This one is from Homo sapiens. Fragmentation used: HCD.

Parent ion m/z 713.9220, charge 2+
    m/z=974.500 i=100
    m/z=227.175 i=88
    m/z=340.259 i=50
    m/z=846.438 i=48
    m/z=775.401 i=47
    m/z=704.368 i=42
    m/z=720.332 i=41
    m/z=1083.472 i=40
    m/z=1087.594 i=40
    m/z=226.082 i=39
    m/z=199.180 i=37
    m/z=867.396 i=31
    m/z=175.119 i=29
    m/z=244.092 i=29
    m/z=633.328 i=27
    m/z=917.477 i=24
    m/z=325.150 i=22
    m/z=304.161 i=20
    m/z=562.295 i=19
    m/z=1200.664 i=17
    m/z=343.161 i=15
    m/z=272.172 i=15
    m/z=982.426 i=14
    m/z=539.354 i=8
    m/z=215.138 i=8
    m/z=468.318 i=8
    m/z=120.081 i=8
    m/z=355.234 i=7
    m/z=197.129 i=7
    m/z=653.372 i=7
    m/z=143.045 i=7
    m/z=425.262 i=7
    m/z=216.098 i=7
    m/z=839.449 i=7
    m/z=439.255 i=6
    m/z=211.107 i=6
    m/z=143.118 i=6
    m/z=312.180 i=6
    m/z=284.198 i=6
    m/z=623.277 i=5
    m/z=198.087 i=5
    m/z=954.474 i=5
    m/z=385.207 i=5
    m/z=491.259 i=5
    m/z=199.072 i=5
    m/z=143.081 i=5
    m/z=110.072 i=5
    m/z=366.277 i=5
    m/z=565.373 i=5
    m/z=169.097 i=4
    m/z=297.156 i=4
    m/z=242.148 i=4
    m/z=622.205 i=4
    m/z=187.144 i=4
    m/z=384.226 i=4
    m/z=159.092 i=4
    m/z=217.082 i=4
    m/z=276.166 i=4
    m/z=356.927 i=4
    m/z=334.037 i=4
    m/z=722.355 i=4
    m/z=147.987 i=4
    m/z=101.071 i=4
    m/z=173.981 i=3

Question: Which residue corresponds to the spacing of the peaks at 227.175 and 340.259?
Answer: The observed gap, 113.084, agrees with the residue mass of leucine or isoleucine (L/I), 113.084.

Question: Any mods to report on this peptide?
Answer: Negative.

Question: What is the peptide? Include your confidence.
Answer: LLLLGAAAAAASQTR - secure

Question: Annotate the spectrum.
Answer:
y1	175.119
y2	276.166
y4	491.259
y5	562.295
y6	633.328
y7	704.368
y8	775.401
y9	846.438
y10	917.477
y11	974.500
y12	1087.594
y13	1200.664
b2	227.175
b3	340.259
a2	199.180
internal AA	143.081
internal SQ-H2O	198.087
internal SQ	216.098
internal LGA	242.148
internal LLG	284.198
internal LLGA	355.234
immonium Q	101.071

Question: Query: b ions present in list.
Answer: b2 and b3.

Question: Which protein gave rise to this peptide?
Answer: G-rich sequence factor 1 (GRSF1, Q12849), residues 50 to 64.